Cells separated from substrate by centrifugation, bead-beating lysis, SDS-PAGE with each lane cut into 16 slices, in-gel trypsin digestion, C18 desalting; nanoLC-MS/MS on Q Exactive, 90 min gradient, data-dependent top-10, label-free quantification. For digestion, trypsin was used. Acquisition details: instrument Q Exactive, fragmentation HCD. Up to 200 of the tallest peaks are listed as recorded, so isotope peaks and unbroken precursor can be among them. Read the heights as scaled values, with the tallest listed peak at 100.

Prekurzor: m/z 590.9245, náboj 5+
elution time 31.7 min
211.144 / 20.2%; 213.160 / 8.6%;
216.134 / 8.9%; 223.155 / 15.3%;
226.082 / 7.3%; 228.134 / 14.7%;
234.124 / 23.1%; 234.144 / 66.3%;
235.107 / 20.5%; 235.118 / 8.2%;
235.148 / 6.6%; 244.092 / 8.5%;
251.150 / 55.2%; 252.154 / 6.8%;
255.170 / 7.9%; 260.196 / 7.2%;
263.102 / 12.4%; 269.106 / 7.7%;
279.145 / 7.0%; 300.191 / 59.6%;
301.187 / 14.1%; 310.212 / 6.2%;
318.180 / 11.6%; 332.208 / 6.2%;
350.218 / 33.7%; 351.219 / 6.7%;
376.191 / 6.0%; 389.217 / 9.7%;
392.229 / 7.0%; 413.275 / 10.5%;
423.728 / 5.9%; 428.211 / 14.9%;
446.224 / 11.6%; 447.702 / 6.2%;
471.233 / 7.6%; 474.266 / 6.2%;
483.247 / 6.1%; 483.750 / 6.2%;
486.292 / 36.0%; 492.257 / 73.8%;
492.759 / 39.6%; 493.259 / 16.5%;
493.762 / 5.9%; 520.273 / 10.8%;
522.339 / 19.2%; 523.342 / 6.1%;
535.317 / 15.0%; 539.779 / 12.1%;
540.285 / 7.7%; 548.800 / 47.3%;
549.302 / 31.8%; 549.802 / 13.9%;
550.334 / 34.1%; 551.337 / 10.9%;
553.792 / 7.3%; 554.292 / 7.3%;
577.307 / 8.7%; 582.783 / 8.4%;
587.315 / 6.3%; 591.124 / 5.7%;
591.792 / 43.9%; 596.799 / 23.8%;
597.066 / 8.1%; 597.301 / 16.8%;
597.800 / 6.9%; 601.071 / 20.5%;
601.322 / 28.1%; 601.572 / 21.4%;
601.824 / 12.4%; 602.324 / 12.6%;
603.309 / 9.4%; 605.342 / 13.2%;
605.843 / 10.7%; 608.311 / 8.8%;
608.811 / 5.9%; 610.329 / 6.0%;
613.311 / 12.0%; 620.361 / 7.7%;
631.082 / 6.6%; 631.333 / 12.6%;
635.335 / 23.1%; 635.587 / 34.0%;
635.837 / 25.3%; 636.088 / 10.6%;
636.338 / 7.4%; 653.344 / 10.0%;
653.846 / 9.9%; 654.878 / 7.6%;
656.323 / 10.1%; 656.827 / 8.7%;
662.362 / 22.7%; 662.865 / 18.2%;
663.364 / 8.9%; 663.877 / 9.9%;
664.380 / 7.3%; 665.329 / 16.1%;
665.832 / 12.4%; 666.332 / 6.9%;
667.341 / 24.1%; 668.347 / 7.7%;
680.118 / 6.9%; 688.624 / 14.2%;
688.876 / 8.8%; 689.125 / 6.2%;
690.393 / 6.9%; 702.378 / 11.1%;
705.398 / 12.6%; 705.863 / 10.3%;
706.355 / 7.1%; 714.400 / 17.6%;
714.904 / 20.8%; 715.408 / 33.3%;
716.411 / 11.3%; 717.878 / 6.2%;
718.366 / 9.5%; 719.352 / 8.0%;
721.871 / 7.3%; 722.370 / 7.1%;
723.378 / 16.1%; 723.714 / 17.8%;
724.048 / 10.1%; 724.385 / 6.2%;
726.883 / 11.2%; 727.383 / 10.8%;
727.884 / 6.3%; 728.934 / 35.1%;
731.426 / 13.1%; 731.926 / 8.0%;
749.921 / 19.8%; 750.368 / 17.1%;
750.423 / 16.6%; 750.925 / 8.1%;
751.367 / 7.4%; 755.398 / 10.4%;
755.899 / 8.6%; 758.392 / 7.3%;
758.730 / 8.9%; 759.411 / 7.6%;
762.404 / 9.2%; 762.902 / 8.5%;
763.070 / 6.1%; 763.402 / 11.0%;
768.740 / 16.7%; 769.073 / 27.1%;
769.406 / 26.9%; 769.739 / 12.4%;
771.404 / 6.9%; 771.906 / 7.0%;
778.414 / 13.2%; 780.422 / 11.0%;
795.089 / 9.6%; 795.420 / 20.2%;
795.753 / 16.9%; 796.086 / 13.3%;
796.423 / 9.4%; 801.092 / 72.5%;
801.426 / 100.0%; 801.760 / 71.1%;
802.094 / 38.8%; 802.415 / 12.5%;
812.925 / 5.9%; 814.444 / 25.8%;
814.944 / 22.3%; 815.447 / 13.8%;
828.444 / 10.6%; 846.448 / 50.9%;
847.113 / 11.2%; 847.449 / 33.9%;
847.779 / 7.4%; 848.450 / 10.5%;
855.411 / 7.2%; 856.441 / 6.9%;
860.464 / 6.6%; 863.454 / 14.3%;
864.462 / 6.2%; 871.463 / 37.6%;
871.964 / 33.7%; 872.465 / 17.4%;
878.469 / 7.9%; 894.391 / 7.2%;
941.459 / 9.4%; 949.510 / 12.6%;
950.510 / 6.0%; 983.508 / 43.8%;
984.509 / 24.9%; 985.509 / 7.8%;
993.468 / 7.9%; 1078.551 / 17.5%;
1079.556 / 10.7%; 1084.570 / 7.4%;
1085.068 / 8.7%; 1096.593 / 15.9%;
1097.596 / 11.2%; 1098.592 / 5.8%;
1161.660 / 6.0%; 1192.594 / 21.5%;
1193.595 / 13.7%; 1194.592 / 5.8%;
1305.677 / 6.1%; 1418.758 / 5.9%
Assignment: SLVIHPPRPELSTAENILHMLRPDSK
Estimated confidence: almost certain
Modifications: none | Mass error: +0.1 ppm | Protein: Citrate synthase (Cthe_3027, A3DJU4) | Taxon: Acetivibrio thermocellus | Precursor neutral mass: 2949.586 Da
Matched peaks:
  213.160 int LV
  216.134 y2-H2O
  223.155 int IH-CO
  226.082 int EN-H2O
  228.134 int NI
  234.144 y2
  235.118 int HP
  235.148 y2 M+1
  244.092 int EN
  251.150 int IH
  252.154 int IH M+1
  269.106 int HM
  300.191 b3
  350.218 int VIH
  351.219 int VIH M+1
  413.275 b4
  423.728 y7^2
  428.211 y4-H2O
  446.224 y4
  483.247 y8-H2O^2
  483.750 y8-H2O^2 M+1
  492.257 y8^2
  492.759 y8^2 M+1
  493.259 y8^2 M+2
  493.762 y8^2 M+3
  522.339 a5
  523.342 a5 M+1
  548.800 y9^2
  549.302 y9^2 M+1
  549.802 y9^2 M+2
  550.334 b5
  551.337 b5 M+1
  577.307 int PPRPE
  587.315 p-H2O^5
  605.342 y10^2
  605.843 y10^2 M+1
  620.361 b11^2
  654.878 b12-H2O^2
  662.362 y11^2
  662.865 y11^2 M+1
  663.364 y11^2 M+2
  663.877 b12^2
  664.380 b12^2 M+1
  690.393 int PPRPEL
  705.398 b13-H2O^2
  714.400 b13^2
  714.904 b13^2 M+1
  715.408 y6
  716.411 y6 M+1
  717.878 y12-H2O^2
  718.366 y12-NH3^2
  726.883 y12^2
  727.383 y12^2 M+1
  727.884 y12^2 M+2
  749.921 b14^2
  750.423 b14^2 M+1
  750.925 b14^2 M+2
  762.404 y13^2
  762.902 y13^2 M+1
  763.402 y13^2 M+2
  768.740 y20^3
  769.073 y20^3 M+1
  769.406 y20^3 M+2
  769.739 y20^3 M+3
  801.092 y21^3
  801.426 y21^3 M+1
  801.760 y21^3 M+2
  802.094 y21^3 M+3
  812.925 y14^2
  814.444 b15^2
  814.944 b15^2 M+1
  815.447 b15^2 M+2
  828.444 y7-H2O
  846.448 y7
  847.449 y7 M+1
  848.450 y7 M+2
  856.441 y15^2
  871.463 b16^2
  871.964 b16^2 M+1
  872.465 b16^2 M+2
  983.508 y8
  984.509 y8 M+1
  985.509 y8 M+2
  1096.593 y9
  1097.596 y9 M+1
  1098.592 y9 M+2